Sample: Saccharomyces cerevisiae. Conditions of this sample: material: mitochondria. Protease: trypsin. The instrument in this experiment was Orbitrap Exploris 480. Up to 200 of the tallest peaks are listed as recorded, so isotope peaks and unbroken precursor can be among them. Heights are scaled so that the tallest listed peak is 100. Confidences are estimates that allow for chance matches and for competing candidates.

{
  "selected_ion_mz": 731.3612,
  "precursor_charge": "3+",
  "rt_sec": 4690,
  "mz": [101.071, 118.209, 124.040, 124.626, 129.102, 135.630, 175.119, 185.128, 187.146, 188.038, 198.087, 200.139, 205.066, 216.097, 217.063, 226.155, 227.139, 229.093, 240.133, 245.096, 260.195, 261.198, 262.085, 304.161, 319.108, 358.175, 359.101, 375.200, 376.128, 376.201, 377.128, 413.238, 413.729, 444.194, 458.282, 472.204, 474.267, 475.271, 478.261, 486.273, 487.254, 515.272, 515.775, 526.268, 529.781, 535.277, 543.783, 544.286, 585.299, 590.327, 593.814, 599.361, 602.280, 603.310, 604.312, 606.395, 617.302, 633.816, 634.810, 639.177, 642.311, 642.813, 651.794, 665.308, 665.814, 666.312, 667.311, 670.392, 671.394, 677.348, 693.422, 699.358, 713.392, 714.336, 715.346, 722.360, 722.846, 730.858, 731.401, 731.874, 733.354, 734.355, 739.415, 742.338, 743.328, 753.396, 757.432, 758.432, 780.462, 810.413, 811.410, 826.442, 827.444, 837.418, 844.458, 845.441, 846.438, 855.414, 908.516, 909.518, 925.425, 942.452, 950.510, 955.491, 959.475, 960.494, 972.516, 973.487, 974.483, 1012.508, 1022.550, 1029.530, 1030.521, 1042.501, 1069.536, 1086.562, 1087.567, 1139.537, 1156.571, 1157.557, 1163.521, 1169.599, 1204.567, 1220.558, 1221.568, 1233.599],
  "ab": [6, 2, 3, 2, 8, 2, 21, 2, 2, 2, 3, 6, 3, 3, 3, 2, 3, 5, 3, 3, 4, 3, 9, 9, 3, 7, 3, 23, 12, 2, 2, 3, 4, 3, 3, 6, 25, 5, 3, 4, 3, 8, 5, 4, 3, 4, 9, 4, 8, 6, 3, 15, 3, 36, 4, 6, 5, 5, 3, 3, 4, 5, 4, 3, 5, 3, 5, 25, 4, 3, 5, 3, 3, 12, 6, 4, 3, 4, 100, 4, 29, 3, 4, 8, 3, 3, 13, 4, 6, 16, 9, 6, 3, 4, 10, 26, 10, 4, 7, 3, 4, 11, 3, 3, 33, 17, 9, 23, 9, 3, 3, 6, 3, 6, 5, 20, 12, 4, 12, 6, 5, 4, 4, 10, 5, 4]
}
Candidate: KPM(+15.99)IIASSQGGM(+15.99)NIEEVAER
Certainty: 0.99
PTMs: oxidation on M3 and oxidation on M12
Formula: C90H154N26O33S2
Calculated monoisotopic mass: 2191.0613 Da
Explained intensity: 56%
Cleavages seen: 16 of 19
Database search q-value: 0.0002
Protein match: Succinate--CoA ligase [ADP-forming] subunit beta, mitochondrial (LSC2, P53312)
Location: 157-176
Species: Saccharomyces cerevisiae
Stretches of unproven order: K1-P2, M3-I4, I14-E15
Matched peaks: 175.119 = y1; 304.161 = y2; 375.200 = y3; 474.267 = y4; 603.310 = y5; 845.441 = y7; 959.475 = y8; 1163.521 = y10; 1220.558 = y11; 226.155 = b2; 486.273 = b4; 599.361 = b5; 670.392 = b6; 757.432 = b7; 844.458 = b8; 972.516 = b9; 1029.530 = b10; 515.272 = b10++; 1086.562 = b11; 543.783 = b11++; 1233.599 = b12; 617.302 = b12++; 358.175 = y3-NH3; 585.299 = y5-H2O; 714.336 = y6-H2O; 942.452 = y8-NH3; 606.395 = b6-CH4SO; 739.415 = b7-H2O; 780.462 = b8-CH4SO; 826.442 = b8-H2O; 413.729 = b8-H2O++; 908.516 = b9-CH4SO; 955.491 = b9-NH3; 1012.508 = b10-NH3; 1069.536 = b11-NH3; 535.277 = b11-NH3++; 1169.599 = b12-CH4SO; 665.308 = b13-H2O++; 665.814 = b13-NH3++; 722.360 = b14-NH3++; 458.282 = a4; 185.128 = int. IA; 198.087 = int. SQ-H2O; 205.066 = int. GM(+15.99); 216.097 = int. SQ; 245.096 = int. PM(+15.99); 262.085 = int. M(+15.99)N; 319.108 = int. GM(+15.99)N; 376.128 = int. GGM(+15.99)N; 101.071 = imm Q; 376.201 = y3 M+1; 377.128 = int. GGM(+15.99)N M+1; 475.271 = y4 M+1; 515.775 = b10++ M+1; 544.286 = b11++ M+1; 604.312 = y5 M+1; 666.312 = b13-NH3++ M+1; 671.394 = b6 M+1; 715.346 = y6-H2O M+1; 758.432 = b7 M+1; 827.444 = b8-H2O M+1; 846.438 = y7 M+1; 909.518 = b9-CH4SO M+1; 1087.567 = b11 M+1; 1221.568 = y11 M+1